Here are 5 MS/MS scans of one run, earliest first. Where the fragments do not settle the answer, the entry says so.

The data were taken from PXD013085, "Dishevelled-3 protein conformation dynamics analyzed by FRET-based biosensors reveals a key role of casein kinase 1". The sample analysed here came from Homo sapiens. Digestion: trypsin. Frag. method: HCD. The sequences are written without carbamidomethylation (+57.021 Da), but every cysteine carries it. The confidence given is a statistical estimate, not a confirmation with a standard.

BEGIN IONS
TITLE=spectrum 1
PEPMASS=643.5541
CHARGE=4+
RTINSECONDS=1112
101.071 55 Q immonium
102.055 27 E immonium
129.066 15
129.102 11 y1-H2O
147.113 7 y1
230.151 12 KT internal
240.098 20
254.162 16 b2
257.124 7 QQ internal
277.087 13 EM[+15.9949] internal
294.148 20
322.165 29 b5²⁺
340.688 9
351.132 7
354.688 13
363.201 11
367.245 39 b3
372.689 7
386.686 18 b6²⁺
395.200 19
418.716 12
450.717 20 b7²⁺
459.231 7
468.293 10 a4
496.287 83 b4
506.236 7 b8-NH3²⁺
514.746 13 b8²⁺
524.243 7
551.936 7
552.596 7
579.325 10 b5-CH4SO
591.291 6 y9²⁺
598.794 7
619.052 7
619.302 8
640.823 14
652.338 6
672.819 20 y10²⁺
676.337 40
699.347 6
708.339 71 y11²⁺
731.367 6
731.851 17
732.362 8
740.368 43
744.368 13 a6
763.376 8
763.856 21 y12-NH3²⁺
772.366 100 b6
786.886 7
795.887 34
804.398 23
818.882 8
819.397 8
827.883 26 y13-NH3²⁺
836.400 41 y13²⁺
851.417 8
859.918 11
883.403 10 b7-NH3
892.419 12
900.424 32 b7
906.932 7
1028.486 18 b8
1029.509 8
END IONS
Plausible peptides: {"RPLEM[+15.9949]EQQQAYRPEMKTEM[+31.9898]K": "weak, 55%", "RPLEM[+15.9949]EQQQAYRPEM[+31.9898]KTEMK": "very weak, 25%"}

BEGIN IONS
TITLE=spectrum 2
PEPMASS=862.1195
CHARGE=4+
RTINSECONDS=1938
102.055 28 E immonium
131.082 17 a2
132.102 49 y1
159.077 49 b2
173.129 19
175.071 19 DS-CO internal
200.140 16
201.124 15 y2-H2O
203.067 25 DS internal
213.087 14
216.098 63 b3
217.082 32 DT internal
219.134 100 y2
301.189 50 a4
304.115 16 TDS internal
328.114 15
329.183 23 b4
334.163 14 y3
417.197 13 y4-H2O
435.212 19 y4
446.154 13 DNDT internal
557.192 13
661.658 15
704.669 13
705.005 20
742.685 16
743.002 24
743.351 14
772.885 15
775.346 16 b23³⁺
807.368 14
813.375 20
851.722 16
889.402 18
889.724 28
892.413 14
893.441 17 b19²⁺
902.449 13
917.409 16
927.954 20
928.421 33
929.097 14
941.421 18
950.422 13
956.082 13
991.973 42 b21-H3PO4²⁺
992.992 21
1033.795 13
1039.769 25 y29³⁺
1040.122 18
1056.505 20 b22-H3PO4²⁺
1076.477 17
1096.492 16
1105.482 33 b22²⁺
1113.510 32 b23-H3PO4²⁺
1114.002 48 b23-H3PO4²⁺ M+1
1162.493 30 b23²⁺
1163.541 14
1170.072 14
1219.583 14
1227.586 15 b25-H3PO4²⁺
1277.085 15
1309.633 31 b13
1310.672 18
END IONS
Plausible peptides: {"TGGIGDSRPPSFHPHAGGGS[+79.9663]QENLDNDTETDSL": "strong, 85%"}
Explained intensity: 59% | From protein: Segment polarity protein dishevelled homolog DVL-3 (DVL3, Q92997)

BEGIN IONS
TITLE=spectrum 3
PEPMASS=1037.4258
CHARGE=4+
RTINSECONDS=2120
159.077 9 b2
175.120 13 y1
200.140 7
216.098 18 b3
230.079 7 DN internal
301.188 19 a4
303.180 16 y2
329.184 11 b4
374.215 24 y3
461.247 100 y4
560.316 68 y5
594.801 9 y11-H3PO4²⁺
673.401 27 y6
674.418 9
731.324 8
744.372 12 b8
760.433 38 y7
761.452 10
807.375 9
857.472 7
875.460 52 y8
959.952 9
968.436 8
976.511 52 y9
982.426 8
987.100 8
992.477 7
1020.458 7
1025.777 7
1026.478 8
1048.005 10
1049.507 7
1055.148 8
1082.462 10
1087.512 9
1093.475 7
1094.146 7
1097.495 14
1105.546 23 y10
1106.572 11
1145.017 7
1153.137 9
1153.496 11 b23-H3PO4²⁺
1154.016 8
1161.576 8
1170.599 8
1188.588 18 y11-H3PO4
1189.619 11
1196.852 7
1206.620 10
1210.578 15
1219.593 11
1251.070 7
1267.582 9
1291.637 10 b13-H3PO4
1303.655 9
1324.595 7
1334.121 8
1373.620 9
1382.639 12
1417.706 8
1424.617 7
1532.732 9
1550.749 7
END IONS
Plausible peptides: {"TGGIGDSRPPS[+79.9663]FHPHAGGGS[+79.9663]QENLDNDT[+79.9663]ETDSLVSAQR": "weak, 60%", "TGGIGDS[+79.9663]RPPSFHPHAGGGS[+79.9663]QENLDNDT[+79.9663]ETDSLVSAQR": "very weak, 15%", "TGGIGDS[+79.9663]RPPS[+79.9663]FHPHAGGGSQENLDNDT[+79.9663]ETDSLVSAQR": "very weak, 10%"}
From protein: Segment polarity protein dishevelled homolog DVL-3 (DVL3, Q92997)

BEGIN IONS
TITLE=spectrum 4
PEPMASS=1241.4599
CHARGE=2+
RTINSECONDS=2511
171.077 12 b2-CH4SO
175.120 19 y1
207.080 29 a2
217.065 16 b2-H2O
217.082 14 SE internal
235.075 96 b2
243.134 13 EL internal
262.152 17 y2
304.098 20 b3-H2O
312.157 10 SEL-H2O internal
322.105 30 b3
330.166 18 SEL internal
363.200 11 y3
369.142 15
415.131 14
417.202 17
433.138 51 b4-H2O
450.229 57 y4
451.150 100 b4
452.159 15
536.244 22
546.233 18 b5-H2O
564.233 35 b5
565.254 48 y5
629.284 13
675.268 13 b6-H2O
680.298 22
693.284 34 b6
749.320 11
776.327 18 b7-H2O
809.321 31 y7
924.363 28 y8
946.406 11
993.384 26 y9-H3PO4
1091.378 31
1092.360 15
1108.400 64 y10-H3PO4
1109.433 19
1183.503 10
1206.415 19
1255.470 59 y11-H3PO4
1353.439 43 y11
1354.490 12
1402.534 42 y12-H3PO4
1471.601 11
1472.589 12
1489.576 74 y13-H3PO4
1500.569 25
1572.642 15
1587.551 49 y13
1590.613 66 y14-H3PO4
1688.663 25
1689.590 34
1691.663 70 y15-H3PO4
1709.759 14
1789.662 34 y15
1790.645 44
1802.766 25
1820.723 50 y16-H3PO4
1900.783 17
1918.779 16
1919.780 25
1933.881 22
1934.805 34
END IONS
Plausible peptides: {"M[+15.9949]SSELETTSFFDS[+79.9663]DEDDSTSR": "very strong, 99%"}
Explained intensity: 70% | From protein: Segment polarity protein dishevelled homolog DVL-3 (DVL3, Q92997)

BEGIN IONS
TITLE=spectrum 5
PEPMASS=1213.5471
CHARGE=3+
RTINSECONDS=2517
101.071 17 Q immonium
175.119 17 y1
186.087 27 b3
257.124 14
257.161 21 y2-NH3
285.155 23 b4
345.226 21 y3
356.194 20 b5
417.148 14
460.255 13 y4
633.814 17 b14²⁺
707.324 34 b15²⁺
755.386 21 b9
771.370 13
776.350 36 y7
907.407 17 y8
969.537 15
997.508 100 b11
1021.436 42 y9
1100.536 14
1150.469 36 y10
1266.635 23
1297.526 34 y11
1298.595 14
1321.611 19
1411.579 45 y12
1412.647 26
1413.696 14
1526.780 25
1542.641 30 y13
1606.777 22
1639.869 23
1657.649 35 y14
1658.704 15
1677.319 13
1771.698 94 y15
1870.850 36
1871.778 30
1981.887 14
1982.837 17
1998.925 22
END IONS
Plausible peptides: {"GGAVAADGRIEPGDM[+15.9949]LLQVNDMNFENMSNDDAVR picked at isotope +1": "strong, 90%", "GGAVAADGRIEP[+15.9949]GDMLLQVNDMNFENMSNDDAVR picked at isotope +1": "very weak, 5%"}
Explained intensity: 65% | From protein: Segment polarity protein dishevelled homolog DVL-2 (DVL2, O14641)